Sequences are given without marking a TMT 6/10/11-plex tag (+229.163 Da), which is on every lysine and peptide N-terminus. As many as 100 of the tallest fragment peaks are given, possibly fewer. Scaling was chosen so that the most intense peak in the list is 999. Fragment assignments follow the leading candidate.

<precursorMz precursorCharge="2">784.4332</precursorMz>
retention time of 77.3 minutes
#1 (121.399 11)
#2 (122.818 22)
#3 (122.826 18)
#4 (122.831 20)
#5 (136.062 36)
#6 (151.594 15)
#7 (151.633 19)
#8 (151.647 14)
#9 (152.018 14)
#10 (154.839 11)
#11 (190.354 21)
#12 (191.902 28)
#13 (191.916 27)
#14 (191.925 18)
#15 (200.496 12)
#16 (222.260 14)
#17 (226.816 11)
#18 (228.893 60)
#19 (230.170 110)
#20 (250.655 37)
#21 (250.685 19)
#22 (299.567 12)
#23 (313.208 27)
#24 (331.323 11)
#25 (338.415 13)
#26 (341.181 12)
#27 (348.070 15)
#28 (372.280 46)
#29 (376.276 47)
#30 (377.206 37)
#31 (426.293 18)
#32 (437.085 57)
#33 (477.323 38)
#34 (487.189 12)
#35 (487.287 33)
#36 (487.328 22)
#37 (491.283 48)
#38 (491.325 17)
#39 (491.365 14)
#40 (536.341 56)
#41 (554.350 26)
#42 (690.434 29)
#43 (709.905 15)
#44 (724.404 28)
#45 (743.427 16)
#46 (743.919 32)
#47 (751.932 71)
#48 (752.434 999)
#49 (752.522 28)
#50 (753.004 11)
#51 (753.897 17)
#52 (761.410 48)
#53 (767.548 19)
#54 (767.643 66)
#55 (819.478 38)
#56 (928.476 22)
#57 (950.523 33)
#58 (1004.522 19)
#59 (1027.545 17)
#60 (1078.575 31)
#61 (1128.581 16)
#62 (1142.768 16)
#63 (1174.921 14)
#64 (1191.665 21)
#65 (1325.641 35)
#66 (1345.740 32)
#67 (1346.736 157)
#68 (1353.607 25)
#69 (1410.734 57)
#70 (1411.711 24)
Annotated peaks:
y1 +K	376.276
y2 +T	477.323
y4 +NV	690.434
y5 +E	819.478
y6 +M	950.523
y7 +Q	1078.575
y8 +I	1191.665
b1 +M[+15.9949]	377.206
b2-64	426.293
b3-64	554.350
b6-64	928.476
b7-64	1027.545
parent-64^2+	752.434
tag ion	230.170
Shortlist:
  M[+15.9949]IQMENVTK [90%]
Modifications: oxidation on M1
Elemental formula: C61[13C]8H120N14[15N]2O20S2
Precursor mass error: +0.2 ppm
Backbone bonds with an ion: 7 of 8
From protein: Cell division ATP-binding protein FtsE (ftsE, A0A2A5L6V2)
Precursor neutral mass: 1566.852 Da
Order not shown by the fragments: N6-V7

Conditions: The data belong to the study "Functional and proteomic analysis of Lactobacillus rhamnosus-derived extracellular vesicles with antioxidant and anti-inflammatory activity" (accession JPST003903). Source organism: Lacticaseibacillus rhamnosus. Protein digestion was performed with trypsin. Fragmentation used: HCD.